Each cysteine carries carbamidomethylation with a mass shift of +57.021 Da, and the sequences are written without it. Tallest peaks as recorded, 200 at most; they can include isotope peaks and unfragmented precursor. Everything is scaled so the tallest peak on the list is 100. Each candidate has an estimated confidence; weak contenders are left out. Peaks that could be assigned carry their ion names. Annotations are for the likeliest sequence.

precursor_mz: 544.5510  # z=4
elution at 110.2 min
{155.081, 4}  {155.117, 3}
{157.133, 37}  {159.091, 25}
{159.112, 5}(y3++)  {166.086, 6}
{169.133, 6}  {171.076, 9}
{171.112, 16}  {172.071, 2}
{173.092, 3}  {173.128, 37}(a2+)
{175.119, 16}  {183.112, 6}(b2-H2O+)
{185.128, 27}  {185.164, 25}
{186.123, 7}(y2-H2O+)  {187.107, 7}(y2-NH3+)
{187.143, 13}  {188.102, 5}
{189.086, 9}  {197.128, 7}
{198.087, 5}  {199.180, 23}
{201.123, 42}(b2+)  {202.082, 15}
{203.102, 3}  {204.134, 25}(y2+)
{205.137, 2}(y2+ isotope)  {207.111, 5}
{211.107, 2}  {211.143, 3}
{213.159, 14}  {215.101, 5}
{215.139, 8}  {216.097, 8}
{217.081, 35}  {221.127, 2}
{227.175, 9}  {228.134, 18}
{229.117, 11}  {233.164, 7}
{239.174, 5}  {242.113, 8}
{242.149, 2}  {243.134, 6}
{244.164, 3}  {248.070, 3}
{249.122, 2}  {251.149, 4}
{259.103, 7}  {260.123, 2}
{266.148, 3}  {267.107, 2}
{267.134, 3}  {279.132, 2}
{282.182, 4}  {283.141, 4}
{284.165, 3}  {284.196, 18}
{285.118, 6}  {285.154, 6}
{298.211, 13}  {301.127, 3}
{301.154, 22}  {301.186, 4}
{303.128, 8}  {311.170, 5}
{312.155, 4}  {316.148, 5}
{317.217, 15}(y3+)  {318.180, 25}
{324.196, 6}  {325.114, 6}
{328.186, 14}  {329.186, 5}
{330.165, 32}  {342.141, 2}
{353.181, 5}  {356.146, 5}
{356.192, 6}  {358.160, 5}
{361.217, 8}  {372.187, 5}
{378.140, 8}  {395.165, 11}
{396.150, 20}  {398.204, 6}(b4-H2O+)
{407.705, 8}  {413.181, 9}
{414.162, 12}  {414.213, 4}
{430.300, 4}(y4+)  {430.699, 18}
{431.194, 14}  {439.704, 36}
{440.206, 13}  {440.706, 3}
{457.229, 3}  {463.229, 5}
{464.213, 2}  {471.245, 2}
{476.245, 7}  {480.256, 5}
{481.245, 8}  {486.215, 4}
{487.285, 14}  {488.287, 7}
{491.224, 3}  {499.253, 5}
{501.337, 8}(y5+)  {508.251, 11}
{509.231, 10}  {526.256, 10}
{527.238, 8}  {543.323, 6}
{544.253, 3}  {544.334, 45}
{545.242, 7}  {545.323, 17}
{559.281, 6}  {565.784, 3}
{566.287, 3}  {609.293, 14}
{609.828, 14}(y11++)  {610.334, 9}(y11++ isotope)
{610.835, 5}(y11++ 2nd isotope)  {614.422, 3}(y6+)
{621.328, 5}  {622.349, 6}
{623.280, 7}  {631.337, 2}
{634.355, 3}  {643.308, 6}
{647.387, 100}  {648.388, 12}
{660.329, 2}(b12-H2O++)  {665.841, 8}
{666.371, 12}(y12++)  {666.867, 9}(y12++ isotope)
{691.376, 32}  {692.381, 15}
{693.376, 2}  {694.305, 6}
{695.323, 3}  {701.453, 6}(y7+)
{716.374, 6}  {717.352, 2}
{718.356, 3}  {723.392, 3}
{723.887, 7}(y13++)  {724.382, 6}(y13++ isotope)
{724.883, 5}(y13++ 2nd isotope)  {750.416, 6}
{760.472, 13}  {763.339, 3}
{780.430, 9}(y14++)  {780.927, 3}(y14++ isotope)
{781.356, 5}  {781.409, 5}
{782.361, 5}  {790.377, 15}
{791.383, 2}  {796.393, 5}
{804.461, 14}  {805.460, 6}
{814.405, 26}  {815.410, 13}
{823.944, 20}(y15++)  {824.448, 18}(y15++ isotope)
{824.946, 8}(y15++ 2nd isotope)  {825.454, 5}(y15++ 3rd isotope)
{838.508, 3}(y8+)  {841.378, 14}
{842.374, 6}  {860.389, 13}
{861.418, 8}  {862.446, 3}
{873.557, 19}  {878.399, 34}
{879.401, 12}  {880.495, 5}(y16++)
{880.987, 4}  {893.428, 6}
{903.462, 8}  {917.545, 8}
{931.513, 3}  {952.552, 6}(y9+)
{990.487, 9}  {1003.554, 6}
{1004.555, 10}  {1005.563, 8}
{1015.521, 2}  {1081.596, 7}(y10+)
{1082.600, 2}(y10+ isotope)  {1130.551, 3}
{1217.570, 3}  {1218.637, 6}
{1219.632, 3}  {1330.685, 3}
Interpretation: LSNTLSLDIHENHSLALLGK - 99%
Modified residues: none; Elemental formula: C95H159N27O31; Monoisotopic mass: 2174.1695 Da; Error: +2.5 ppm; Matched intensity: 17%; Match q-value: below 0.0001; Source protein: Tripeptidyl-peptidase 2 (Tpp2, Q64514); Position in protein: 914-933; Species: Mus musculus; Neutral mass: 2174.175 Da; Stretches of unproven order: L1-S2, N3-T4, G19-K20

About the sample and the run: Source species: Mus musculus. Experimental condition: material: whole brain; genotype: microglia-specific Grb2 knockout (Cx3cr1-Cre Grb2 fl/fl); health: hydrocephalus. Enzyme used for proteolysis: trypsin. Instrument used: Q Exactive Plus. Fragmentation used: HCD.